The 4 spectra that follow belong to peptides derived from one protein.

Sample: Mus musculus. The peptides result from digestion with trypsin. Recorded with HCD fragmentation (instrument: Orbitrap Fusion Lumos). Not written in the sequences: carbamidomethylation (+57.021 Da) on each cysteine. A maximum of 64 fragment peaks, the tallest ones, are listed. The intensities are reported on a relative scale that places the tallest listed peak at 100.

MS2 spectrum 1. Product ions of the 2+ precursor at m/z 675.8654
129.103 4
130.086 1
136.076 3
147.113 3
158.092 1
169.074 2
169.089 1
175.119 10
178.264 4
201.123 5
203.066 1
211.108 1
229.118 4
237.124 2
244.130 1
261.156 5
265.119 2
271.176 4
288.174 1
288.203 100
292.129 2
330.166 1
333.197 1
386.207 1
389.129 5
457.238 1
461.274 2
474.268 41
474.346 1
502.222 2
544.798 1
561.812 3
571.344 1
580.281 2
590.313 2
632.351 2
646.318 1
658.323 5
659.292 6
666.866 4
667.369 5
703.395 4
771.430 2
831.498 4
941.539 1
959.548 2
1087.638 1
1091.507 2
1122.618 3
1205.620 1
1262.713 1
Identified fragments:
147.113: y1+
261.156: y2+
461.274: y4+
590.313: y5+
703.395: y6+
831.498: y7+
959.548: y8+
1122.618: y9+
561.812: y9++
229.118: b2+
129.103: y1-H2O+
130.086: y1-NH3+
244.130: y2-NH3+
941.539: y8-H2O+
211.108: b2-H2O+
502.222: b4-H2O+
201.123: a2+
666.866: precursor-H2O++
136.076: Y immonium
667.369: precursor-H2O++ isotope
Call: EVYQKIETVNK, very strong, 99%

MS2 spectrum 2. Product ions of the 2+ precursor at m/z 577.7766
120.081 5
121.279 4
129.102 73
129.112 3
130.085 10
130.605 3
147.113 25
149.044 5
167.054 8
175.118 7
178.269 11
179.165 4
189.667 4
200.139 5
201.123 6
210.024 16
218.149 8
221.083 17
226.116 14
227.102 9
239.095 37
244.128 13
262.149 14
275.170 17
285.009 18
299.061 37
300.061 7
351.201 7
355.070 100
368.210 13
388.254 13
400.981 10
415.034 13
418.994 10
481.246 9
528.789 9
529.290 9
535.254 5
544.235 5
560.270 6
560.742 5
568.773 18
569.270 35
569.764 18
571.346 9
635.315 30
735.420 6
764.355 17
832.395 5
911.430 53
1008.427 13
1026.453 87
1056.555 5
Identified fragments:
147.113: y1+
218.149: y2+
275.170: y3+
388.254: y4+
635.315: y6+
764.355: y7+
911.430: y8+
1026.453: y9+
244.128: b2+
1008.427: b9+
129.102: y1-H2O+
130.085: y1-NH3+
200.139: y2-H2O+
201.123: y2-NH3+
226.116: b2-H2O+
227.102: b2-NH3+
568.773: precursor-H2O++
569.270: precursor-NH3++
120.081: F immonium
Call: KDFESCLGAK, very strong, 99%

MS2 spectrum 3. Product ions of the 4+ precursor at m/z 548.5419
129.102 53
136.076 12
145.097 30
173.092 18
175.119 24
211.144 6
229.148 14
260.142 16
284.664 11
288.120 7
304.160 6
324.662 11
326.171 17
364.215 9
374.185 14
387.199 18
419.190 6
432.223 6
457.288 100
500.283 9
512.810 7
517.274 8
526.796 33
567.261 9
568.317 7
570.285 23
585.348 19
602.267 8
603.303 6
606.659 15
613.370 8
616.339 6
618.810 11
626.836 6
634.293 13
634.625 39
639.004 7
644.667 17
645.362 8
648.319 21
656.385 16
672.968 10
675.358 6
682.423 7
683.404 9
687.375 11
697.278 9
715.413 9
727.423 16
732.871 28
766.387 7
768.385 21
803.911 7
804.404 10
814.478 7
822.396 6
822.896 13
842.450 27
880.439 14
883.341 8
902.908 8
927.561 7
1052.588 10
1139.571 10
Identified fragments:
175.119: y1+
457.288: y4+
229.148: y4++
585.348: y5+
656.385: y6+
727.423: y7+
364.215: y7++
842.450: y8+
1052.588: y10+
526.796: y10++
626.836: y12++
606.659: y17+++
644.667: y18+++
687.375: y19+++
260.142: b2+
374.185: b3+
1139.571: b10+
570.285: b10++
618.810: b11++
675.358: b12++
732.871: b13++
768.385: b14++
803.911: b15++
568.317: y5-NH3+
284.664: y5-NH3++
211.144: int. PL
326.171: int. PLD
Call: MKNPFAHLAEPLDAAQPGKR, very strong, 99%

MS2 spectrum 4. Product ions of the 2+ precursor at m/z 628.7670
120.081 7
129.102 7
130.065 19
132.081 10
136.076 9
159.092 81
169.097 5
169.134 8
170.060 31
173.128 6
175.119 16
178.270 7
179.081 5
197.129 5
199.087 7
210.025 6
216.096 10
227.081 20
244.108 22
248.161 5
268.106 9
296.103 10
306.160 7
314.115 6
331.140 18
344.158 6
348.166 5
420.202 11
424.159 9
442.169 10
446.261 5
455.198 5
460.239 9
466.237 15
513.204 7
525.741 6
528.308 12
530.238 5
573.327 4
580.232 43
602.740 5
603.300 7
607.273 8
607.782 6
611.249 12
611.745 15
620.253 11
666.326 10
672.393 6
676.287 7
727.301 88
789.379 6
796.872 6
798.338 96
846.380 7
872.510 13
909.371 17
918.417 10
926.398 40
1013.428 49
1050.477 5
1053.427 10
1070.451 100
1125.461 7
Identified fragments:
175.119: y1+
306.160: y2+
420.202: y3+
580.232: y4+
727.301: y5+
798.338: y6+
926.398: y7+
1013.428: y8+
1070.451: y9+
244.108: b2+
331.140: b3+
530.238: b5+
909.371: y7-NH3+
1053.427: y9-NH3+
442.169: b4-NH3+
513.204: b5-NH3+
620.253: precursor-NH3++
216.096: int. SQ
344.158: int. GSQA
120.081: F immonium
159.092: W immonium
Call: WGSQAFCNMR, very strong, 99%

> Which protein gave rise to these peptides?
Cytoplasmic aconitate hydratase (Aco1, P28271).

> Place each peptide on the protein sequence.
MKNPFAHLAEPLDAAQPGKR (1-20), WGSQAFCNMR (159-168), KDFESCLGAK (387-396), EVYQKIETVNK (611-621).

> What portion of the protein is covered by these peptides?
51 of 889 residues (6%).